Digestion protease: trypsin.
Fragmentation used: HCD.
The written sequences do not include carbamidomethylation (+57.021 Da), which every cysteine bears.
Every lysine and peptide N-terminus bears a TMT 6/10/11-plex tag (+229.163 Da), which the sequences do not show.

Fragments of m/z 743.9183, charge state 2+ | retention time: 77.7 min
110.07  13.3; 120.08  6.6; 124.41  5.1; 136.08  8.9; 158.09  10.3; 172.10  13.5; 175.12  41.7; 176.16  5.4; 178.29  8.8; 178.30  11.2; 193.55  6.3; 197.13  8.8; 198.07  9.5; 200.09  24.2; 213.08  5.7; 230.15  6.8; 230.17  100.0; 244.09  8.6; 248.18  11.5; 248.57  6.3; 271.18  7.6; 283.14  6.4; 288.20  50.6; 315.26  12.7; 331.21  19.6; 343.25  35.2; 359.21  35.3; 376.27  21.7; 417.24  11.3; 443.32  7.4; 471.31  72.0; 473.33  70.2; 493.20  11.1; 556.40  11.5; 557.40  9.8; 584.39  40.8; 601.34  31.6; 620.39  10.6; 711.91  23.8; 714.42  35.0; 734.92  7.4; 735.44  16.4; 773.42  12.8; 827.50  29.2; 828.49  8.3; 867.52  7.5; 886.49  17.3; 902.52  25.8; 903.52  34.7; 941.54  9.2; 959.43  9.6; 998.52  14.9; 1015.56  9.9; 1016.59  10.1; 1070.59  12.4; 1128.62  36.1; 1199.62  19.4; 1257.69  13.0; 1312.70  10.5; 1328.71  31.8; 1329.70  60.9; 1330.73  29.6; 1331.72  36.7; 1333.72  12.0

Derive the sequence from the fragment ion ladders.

A neutral mass of 1485.822 Da follows from the precursor at m/z 743.9183 with charge 2+.

Beginning at water plus a proton (19.018), read the y ions from the C-terminus:
y1 175.12: +156.10 = R
y2 288.20: +113.08 = L/I
y3 417.24: +129.04 = E
y? 773.42: +356.18 = an unresolved gap
y? 886.49: +113.07 = L/I
y? 1128.62: +242.13 = possibly E + L/I (order not shown)
The last y ion falls 358.21 short of MH+, which corresponds to E with the terminal +229.16

b ions read from the N-terminal end; the starting point is a proton (1.007):
b1 359.21: +358.20 = E with the terminal +229.16
b3 601.34: +242.13 = possibly E + L/I (order not shown)
b4 714.42: +113.08 = L/I
b5 827.50: +113.08 = L/I
b6 941.54: +114.04 = N
b7 1070.59: +129.05 = E
b8 1199.62: +129.03 = E
b9 1312.70: +113.08 = L/I
Last b ion to MH+ minus water: 156.12 = R

Combined: E[gap 242.13]LLNEELR. These steps give only the mass of each gap. Each L may be isoleucine.

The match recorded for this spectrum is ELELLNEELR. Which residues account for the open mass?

LE weighs 242.127, for the gap of 242.13.
Peptide mass: 1485.824 Da (calculated).

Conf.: 0.99
Matched peaks: 158.09 [y1-NH3], 175.12 [y1], 230.17 [cleaved tag], 271.18 [y2-NH3], 288.20 [y2], 331.21 [a1], 359.21 [b1], 417.24 [y3], 601.34 [b3], 714.42 [b4], 773.42 [y6], 827.50 [b5], 886.49 [y7], 941.54 [b6], 998.52 [y8-NH3], 1070.59 [b7], 1128.62 [y9], 1199.62 [b8], 1312.70 [b9]